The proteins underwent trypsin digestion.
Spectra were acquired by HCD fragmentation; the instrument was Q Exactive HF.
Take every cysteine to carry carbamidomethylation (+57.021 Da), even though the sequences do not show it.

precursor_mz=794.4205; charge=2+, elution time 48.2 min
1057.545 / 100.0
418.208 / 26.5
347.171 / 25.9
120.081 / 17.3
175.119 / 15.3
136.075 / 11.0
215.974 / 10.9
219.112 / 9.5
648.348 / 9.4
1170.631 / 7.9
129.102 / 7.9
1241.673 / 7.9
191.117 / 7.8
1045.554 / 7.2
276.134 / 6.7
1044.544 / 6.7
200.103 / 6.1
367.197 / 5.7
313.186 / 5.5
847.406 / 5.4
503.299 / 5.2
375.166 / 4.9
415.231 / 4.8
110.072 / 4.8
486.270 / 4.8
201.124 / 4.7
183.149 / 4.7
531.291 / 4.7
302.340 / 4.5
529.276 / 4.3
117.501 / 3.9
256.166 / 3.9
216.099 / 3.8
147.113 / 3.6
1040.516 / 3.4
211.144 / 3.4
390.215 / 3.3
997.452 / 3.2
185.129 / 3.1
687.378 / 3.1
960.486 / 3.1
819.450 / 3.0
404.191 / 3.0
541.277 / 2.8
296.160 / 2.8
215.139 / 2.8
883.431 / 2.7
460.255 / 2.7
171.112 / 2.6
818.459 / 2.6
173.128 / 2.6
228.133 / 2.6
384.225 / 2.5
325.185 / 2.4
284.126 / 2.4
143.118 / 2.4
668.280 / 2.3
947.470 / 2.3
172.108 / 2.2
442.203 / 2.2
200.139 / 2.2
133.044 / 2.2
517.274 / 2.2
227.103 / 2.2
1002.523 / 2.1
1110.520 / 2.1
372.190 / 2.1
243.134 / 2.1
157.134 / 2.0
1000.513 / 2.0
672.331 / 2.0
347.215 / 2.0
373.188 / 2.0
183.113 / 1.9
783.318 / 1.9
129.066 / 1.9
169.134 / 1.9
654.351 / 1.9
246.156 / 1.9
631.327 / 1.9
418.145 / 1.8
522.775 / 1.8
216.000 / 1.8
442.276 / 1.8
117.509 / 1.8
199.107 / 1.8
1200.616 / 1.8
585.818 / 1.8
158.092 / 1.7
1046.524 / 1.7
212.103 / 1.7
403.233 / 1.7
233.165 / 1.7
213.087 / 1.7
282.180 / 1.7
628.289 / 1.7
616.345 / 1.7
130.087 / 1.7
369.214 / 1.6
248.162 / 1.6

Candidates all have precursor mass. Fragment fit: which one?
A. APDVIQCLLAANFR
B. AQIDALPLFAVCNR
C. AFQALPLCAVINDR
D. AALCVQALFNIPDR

C, i.e. AFQALPLCAVINDR. How many b and y ions does each candidate match? 2 for A, 3 for B, 16 for C and 2 for D.

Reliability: confident, 99%
Assignments:
- 120.08: imm F
- 133.04: imm C(cam)
- 143.12: internal AV-CO
- 157.13: internal AL-CO
- 158.09: y1-NH3
- 171.11: internal AV
- 172.11: internal QA-CO
- 175.12: y1
- 183.15: internal LP-CO
- 185.13: internal AL
- 191.12: a2
- 200.10: internal QA
- 200.14: internal IN-CO
- 211.14: internal LP
- 219.11: b2
- 228.13: internal IN
- 276.13: internal FQ
- 282.18: internal ALP
- 313.19: internal QAL
- 347.17: b3
- 390.22: a4
- 404.19: y3
- 418.21: b4
- 460.26: internal FQAL
- 503.30: a5
- 517.27: y4
- 529.28: y9++
- 531.29: b5
- 541.28: internal PLCAV
- 585.82: y10++
- 616.35: y5
- 687.38: y6
- 847.41: y7
- 960.49: y8
- 1040.52: y9-NH3
- 1057.55: y9
- 1170.63: y10
- 1241.67: y11